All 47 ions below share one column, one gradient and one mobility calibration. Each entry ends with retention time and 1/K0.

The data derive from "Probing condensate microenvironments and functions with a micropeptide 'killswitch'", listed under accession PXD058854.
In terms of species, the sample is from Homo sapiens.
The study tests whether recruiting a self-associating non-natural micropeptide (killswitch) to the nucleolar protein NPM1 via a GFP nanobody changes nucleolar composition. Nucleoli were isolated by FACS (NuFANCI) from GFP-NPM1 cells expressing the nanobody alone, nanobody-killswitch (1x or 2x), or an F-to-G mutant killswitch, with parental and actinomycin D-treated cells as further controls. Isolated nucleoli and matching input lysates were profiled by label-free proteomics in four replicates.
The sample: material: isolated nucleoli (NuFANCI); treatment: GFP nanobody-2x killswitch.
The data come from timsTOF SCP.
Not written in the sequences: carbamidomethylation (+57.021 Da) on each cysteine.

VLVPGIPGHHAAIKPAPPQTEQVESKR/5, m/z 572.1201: 27.4 min, 1/K0 0.908
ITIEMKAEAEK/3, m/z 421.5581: 22.3 min, 1/K0 0.766
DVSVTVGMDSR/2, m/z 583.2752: 25.8 min, 1/K0 0.877
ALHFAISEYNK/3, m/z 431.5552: 30.9 min, 1/K0 0.736
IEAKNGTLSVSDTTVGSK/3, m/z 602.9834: 21.7 min, 1/K0 0.805
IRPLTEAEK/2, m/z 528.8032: 15.4 min, 1/K0 0.875
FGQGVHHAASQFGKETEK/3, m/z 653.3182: 15.0 min, 1/K0 0.926
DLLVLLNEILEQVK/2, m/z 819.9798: 65.2 min, 1/K0 1.114
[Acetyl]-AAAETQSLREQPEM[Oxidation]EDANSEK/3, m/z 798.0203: 27.1 min, 1/K0 1.023
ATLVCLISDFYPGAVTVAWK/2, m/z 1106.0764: 62.9 min, 1/K0 1.276
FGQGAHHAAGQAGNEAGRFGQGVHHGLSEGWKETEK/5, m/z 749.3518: 24.0 min, 1/K0 0.959
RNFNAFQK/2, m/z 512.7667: 16.4 min, 1/K0 0.829
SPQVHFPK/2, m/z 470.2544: 19.6 min, 1/K0 0.801
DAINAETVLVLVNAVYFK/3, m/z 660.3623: 63.6 min, 1/K0 0.942
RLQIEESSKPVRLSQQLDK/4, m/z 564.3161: 25.3 min, 1/K0 0.890
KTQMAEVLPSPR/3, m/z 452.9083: 25.1 min, 1/K0 0.749
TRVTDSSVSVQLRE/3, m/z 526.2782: 23.9 min, 1/K0 0.821
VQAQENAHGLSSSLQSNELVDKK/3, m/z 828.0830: 25.6 min, 1/K0 1.043
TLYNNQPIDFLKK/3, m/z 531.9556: 37.3 min, 1/K0 0.794
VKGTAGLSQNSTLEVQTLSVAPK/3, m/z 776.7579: 35.9 min, 1/K0 0.966
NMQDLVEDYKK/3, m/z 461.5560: 27.3 min, 1/K0 0.742
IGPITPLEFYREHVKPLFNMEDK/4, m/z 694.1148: 53.2 min, 1/K0 0.883
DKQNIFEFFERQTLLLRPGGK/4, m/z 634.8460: 55.0 min, 1/K0 0.853
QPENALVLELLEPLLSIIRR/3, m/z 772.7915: 64.8 min, 1/K0 1.043
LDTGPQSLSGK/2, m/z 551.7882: 18.3 min, 1/K0 0.850
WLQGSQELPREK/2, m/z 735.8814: 23.9 min, 1/K0 1.020
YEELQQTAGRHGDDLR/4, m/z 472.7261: 17.0 min, 1/K0 0.800
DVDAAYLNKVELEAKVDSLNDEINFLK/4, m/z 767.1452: 53.1 min, 1/K0 0.979
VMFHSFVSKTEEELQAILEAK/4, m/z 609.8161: 58.6 min, 1/K0 0.852
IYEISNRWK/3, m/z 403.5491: 25.7 min, 1/K0 0.704
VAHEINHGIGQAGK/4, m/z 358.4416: 12.1 min, 1/K0 0.725
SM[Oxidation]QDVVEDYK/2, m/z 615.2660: 27.1 min, 1/K0 0.899
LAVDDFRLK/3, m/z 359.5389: 33.8 min, 1/K0 0.698
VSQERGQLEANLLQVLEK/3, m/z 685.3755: 47.1 min, 1/K0 0.865
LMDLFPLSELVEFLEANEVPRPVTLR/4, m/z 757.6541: 64.6 min, 1/K0 0.987
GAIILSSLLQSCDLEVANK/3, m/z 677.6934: 54.2 min, 1/K0 0.923
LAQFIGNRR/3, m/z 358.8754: 19.4 min, 1/K0 0.681
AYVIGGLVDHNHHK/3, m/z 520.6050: 21.7 min, 1/K0 0.787
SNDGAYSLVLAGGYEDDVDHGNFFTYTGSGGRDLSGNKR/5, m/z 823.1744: 44.8 min, 1/K0 1.032
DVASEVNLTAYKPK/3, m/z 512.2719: 31.7 min, 1/K0 0.813
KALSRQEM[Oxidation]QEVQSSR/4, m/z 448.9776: 14.0 min, 1/K0 0.727
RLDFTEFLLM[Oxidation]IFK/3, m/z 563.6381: 63.8 min, 1/K0 0.853
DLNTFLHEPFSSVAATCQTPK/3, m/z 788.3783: 48.3 min, 1/K0 0.937
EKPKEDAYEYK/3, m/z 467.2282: 11.8 min, 1/K0 0.756
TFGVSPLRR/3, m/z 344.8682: 23.7 min, 1/K0 0.701
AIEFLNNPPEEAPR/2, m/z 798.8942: 36.4 min, 1/K0 1.033
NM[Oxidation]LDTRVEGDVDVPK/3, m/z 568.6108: 26.0 min, 1/K0 0.865